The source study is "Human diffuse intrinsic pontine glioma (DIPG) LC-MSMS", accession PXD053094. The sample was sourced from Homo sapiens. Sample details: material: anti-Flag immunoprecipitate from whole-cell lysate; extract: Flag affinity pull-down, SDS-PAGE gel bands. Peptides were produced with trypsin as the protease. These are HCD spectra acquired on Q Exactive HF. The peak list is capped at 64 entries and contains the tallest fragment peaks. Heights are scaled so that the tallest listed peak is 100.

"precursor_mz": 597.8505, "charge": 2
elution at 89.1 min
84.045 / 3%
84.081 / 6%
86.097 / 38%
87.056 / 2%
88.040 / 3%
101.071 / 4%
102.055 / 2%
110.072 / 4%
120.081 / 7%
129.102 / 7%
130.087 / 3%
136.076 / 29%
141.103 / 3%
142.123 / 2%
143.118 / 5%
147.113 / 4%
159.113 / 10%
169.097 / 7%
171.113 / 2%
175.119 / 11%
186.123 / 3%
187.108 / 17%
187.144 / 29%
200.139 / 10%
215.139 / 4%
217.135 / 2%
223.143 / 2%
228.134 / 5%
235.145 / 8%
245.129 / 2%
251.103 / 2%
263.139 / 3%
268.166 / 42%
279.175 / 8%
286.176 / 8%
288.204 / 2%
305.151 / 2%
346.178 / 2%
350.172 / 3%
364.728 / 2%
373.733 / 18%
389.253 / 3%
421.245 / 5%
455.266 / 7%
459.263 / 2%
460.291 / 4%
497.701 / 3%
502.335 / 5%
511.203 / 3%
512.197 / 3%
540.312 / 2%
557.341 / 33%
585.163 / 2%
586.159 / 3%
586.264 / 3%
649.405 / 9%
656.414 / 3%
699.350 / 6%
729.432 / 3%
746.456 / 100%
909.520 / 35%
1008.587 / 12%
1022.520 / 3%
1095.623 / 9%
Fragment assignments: 175.119 is y1 +R; 288.204 is y2 +I; 502.335 is y4 +TL; 649.405 is y5 +F; 746.456 is y6 +P; 373.733 is y6++; 909.520 is y7 +Y; 455.266 is y7++; 1008.587 is y8 +V; 1095.623 is y9 +S; 187.108 is b2 +VS; 286.176 is b3 +V; 729.432 is y6-NH3; 364.728 is y6-H2O++; 169.097 is b2-H2O; 268.166 is b3-H2O; 159.113 is a2; 187.144 is int. TL-CO; 215.139 is int. TL; 217.135 is int. PF-CO; 235.145 is int. VY-CO; 245.129 is int. PF; 263.139 is int. VY; 346.178 is int. PFT; 350.172 is int. SVY; 459.263 is int. PFTL; 86.097 is Imm-L/I; 120.081 is Imm-F; 136.076 is Imm-Y
Peptide candidates:
1) VSVYPFTLIR (0.99)
Theoretical neutral mass: 1193.6808 Da; Mass error: +4.7 ppm; Explained intensity: 73%; Cleavages seen: 8 of 9; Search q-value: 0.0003; Protein: Solute carrier family 25 member 44 (SLC25A44, Q96H78); Residues: 33-42; Taxon: Homo sapiens; Precursor neutral mass: 1193.686 Da